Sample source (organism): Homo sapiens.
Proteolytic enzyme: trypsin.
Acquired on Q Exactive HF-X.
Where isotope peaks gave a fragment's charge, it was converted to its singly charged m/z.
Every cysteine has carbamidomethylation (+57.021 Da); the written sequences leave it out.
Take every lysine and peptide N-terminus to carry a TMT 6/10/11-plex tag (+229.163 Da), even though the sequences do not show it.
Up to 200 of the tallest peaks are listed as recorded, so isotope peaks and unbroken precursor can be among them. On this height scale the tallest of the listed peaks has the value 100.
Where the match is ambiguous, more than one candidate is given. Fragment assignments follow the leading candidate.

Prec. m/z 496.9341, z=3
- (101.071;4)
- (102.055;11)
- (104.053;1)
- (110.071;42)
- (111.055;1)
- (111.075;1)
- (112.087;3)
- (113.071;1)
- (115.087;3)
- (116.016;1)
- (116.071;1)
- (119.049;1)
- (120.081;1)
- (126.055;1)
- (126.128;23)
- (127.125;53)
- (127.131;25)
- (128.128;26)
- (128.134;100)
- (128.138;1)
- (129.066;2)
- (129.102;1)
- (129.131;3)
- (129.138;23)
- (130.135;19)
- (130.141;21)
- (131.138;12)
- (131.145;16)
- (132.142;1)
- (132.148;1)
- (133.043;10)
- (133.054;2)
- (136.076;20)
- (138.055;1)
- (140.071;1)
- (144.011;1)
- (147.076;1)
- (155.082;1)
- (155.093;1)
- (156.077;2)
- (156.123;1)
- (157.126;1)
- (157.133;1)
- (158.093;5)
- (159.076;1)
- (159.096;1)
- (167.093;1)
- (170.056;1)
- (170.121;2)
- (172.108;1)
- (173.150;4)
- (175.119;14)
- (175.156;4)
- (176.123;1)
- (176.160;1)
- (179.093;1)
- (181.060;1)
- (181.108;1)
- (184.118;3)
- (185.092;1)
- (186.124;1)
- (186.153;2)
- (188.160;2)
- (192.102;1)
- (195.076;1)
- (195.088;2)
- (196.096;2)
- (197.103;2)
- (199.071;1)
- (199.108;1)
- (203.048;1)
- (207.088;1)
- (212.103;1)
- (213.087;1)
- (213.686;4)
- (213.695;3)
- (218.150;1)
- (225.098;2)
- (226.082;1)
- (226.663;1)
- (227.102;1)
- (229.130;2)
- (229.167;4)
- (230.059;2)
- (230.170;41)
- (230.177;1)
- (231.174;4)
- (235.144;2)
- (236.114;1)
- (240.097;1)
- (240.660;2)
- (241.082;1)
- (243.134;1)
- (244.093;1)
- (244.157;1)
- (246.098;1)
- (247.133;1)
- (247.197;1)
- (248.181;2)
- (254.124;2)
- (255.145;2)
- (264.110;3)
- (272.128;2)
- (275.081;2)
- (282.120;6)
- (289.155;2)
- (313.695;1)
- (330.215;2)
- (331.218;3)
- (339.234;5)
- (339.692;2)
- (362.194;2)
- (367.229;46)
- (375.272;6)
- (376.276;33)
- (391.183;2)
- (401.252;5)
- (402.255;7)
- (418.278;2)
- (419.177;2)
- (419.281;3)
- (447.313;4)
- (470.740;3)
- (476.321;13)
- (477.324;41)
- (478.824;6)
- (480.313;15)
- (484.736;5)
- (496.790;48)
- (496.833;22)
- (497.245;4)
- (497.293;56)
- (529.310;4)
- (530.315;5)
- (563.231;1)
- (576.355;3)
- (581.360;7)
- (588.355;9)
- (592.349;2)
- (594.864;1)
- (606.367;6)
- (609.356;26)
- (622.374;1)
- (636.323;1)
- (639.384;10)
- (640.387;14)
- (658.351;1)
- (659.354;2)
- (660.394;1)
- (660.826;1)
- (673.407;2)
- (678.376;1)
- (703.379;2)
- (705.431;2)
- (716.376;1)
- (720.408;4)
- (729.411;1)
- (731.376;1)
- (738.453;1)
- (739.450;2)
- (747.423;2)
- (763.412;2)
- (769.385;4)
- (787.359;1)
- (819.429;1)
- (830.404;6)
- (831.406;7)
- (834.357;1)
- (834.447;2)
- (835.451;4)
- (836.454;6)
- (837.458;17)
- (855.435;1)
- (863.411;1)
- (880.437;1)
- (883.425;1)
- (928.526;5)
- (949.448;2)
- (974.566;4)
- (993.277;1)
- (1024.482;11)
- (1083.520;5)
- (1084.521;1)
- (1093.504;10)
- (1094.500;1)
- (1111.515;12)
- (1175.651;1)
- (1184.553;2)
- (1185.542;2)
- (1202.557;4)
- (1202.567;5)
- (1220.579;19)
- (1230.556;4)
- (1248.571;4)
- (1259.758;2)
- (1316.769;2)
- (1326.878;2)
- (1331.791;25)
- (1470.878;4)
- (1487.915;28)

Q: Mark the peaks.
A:
m/z 102.06: imm(E)
m/z 110.07: imm(H)
m/z 111.08: imm(H) 13C
m/z 126.13: reporter
m/z 127.13: reporter
m/z 127.13: reporter
m/z 128.13: reporter
m/z 128.13: reporter
m/z 128.14: reporter
m/z 129.13: reporter
m/z 129.14: reporter
m/z 130.14: reporter
m/z 130.14: reporter
m/z 131.14: reporter
m/z 131.15: reporter
m/z 132.14: reporter 13C
m/z 132.15: reporter 13C
m/z 133.04: imm(C(cam))
m/z 184.12: b1(2+)
m/z 230.17: cleaved tag
m/z 231.17: cleaved tag 13C
m/z 240.66: b2(2+)
m/z 339.23: a1
m/z 367.23: b1
m/z 376.28: y1
m/z 477.32: y2
m/z 480.31: b2
m/z 581.36: a3
m/z 588.36: y3-H2O
m/z 606.37: y3
m/z 609.36: b3
m/z 703.38: y4-NH3
m/z 720.41: y4
m/z 769.39: b4
m/z 855.44: a5
m/z 863.41: y5-NH3
m/z 880.44: y5
m/z 883.43: b5

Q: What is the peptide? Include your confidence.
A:
  HLECNETK (99%)

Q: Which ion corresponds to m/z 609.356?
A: The ion observed at m/z 609.356 is b3. It represents the first 3 residues (HLE), charge 1+.

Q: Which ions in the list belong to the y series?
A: y1, y2, y3, y4 and y5.

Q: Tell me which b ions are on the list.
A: b1, b2, b3, b4 and b5.

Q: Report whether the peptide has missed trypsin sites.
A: None were missed.